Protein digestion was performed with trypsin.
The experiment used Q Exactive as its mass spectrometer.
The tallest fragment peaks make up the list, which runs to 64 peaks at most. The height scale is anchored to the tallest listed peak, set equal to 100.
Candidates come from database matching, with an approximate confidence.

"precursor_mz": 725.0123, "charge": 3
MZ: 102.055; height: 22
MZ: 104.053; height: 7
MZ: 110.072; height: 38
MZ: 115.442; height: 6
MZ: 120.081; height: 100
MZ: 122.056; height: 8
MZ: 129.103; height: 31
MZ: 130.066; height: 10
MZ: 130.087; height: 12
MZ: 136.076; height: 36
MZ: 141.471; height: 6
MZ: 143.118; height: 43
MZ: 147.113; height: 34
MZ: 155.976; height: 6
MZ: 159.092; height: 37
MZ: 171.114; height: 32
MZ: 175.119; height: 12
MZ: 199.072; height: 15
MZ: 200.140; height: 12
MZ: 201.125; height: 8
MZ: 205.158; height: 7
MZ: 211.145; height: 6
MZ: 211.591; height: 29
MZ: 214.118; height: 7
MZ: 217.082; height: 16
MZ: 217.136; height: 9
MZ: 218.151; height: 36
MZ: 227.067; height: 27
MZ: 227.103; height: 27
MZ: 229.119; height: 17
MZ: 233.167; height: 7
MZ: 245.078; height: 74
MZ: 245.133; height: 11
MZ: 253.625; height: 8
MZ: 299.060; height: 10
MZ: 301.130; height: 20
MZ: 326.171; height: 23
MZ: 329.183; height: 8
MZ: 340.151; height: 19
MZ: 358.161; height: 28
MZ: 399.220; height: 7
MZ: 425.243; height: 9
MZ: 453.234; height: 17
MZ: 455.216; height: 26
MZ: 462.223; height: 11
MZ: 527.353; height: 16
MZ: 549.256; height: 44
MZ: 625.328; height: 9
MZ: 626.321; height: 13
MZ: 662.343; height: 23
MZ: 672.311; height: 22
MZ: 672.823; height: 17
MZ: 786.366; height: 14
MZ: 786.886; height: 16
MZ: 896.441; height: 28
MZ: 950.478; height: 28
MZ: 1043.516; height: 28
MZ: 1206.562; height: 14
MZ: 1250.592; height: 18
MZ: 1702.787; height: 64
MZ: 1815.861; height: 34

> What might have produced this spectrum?
EDLLMLDHYFSFISDEAK (99%)

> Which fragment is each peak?
147.113 (y1 +K) | 218.151 (y2 +A) | 462.223 (y4 +DE) | 549.256 (y5 +S) | 662.343 (y6 +I) | 896.441 (y8 +SF) | 1043.516 (y9 +F) | 1206.562 (y10 +Y) | 672.311 (y11(2+) +H) | 786.366 (y13(2+) +LD) | 1702.787 (y14 +M) | 1815.861 (y15 +L) | 245.078 (b2 +ED) | 358.161 (b3 +L) | 129.103 (y1-H2O) | 130.087 (y1-NH3) | 200.140 (y2-H2O) | 201.125 (y2-NH3) | 329.183 (y3-H2O) | 227.067 (b2-H2O) | 340.151 (b3-H2O) | 453.234 (b4-H2O) | 102.055 (a1) | 217.082 (a2) | 217.136 (LM-CO internal) | 229.119 (DL internal) | 245.133 (LM internal) | 301.130 (HY internal) | 104.053 (imm. M) | 110.072 (imm. H) | 120.081 (imm. F) | 136.076 (imm. Y)

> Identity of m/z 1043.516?
What appears at m/z 1043.516 is y9, namely the last 9 residues (FSFISDEAK), charge 1+.

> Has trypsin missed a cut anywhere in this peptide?
None.

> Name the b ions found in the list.
b2 and b3.